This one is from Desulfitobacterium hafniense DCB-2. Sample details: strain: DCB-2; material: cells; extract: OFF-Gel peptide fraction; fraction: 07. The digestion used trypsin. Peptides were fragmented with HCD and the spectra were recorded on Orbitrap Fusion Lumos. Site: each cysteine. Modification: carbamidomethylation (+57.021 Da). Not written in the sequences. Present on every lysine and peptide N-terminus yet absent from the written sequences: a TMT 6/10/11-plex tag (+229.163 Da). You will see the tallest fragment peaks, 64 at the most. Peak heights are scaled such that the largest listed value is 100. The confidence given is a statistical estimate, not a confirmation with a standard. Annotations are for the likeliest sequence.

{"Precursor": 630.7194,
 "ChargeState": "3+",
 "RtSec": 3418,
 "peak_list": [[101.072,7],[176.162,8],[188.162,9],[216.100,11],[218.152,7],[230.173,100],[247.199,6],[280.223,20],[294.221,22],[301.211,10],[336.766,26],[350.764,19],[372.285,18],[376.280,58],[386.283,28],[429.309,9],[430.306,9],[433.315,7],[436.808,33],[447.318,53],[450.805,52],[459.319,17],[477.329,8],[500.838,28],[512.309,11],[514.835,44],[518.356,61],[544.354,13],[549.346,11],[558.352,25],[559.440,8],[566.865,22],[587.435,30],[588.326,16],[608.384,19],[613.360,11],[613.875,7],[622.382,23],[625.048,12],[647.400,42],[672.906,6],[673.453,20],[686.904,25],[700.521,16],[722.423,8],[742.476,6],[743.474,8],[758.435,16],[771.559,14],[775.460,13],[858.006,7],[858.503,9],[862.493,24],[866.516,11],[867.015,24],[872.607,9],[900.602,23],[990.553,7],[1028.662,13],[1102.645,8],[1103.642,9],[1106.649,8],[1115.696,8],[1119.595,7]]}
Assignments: immonium Q (101.072), internal-QS (216.100), intact tag (230.173), b1++ (294.221), b2++ (350.764), y1 (376.280), b3++ (386.283), y2-H2O (429.309), y2 (447.318), b4++ (450.805), b5++ (514.835), y3 (518.356), b6-H2O++ (549.346), b6++ (558.352), a1 (559.440), b1 (587.435), b7++ (622.382), precursor-NH3+++ (625.048), y4 (647.400), b8++ (686.904), b2 (700.521), b9++ (722.423), y5-NH3 (758.435), b3 (771.559), y5 (775.460), y6 (862.493), a4 (872.607), b4 (900.602), y7 (990.553), b5 (1028.662), b6 (1115.696), y8 (1119.595)
Putative IDs:
1. KLAEQSQEAAK | 0.99
Modifications: only the fixed ones
Chemical formula: C74[13C]12H147N18[15N]3O25
Cleavages seen: 10 of 10
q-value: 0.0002
Order taken from the database: none